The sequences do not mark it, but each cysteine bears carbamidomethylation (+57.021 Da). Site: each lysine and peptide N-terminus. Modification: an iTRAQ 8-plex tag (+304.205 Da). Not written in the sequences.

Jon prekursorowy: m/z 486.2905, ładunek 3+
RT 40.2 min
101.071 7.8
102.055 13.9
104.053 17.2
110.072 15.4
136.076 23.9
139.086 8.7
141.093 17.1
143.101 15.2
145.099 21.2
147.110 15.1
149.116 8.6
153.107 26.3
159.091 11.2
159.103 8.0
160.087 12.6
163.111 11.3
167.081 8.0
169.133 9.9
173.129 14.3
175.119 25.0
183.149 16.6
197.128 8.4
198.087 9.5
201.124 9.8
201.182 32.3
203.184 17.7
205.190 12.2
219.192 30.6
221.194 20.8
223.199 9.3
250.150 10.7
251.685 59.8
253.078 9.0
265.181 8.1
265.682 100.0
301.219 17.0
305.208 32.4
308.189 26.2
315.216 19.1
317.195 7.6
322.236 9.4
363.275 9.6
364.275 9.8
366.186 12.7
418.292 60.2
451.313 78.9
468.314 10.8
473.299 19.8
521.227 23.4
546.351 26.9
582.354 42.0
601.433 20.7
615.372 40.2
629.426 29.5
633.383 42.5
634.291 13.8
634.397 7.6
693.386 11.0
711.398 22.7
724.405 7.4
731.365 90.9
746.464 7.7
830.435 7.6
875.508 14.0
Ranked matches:
- LQSLEMK, probability 99%
Modified residues: only the fixed ones | Elemental formula: C50[13C]14H113N15[15N]2O18S | Calculated mass: 1455.8581 Da | Mass error: -5.8 ppm | Backbone bonds with an ion: 6 of 6 | Protein's organism: Penaeus vannamei | Stretches of unproven order: none
Marked peaks: {"101.071": "Imm-Q", "102.055": "Imm-E", "104.053": "Imm-M", "305.208": "tag ion", "418.292": "b1", "451.313": "y1", "546.351": "b2", "582.354": "y2", "615.372": "b3-H2O", "633.383": "b3", "693.386": "y3-H2O", "711.398": "y3", "746.464": "b4", "875.508": "b5"}

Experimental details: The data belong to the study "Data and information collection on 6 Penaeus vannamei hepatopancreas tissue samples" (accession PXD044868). The sample originates from Penaeus vannamei. Sample details: material: hepatopancreas; treatment: white spot syndrome virus infection; time: 12 h post infection. The enzyme used for digestion was trypsin. Spectrometer: Q Exactive HF.